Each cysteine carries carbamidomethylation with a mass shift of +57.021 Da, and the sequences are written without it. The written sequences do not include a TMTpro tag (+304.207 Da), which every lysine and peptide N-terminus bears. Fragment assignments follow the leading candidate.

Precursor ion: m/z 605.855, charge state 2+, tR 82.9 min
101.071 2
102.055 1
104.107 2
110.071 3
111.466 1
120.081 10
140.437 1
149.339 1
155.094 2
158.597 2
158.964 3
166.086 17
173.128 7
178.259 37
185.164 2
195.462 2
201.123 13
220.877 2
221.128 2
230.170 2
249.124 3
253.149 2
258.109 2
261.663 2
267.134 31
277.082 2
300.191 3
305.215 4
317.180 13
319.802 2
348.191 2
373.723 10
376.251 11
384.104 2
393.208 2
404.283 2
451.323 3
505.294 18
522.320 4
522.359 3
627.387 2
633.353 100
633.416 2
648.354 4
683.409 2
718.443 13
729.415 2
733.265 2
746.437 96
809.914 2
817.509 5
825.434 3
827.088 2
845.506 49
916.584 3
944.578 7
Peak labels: 166.086 y1 +F | 267.134 y2 +T | 376.251 b1 +A | 505.294 b2 +E | 633.353 b3 +Q | 746.437 b4 +L | 845.506 b5 +V | 944.578 b6 +V | 249.124 y2-18 | 348.191 y3-18 | 729.415 b4-17 | 718.443 a4 | 817.509 a5 | 916.584 a6 | 173.128 internal-VT-28 | 201.123 internal-VT | 258.109 internal-EQ | 300.191 internal-VVT | 101.071 imm(Q) | 102.055 imm(E) | 120.081 imm(F) | 305.215 intact tag
Interpretation: AEQLVVTF
Estimated probability: 99%
Modifications: only the fixed ones | Elemental formula: C50[13C]7H92N10[15N]2O16 | Monoisotopic mass: 1209.6930 Da | Bond coverage: 7 of 7 | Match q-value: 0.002 | Precursor neutral mass: 1209.695 Da | Cleavage: one end was not made by the enzyme | Order not fixed by the main ion series: none

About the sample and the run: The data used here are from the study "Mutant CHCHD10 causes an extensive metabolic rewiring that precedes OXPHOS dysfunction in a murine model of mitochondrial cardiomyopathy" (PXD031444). The biological material was derived from Mus musculus. The sample: material: heart. Digestion: trypsin. The instrument in this experiment was Orbitrap Fusion Lumos; ions were fragmented by HCD.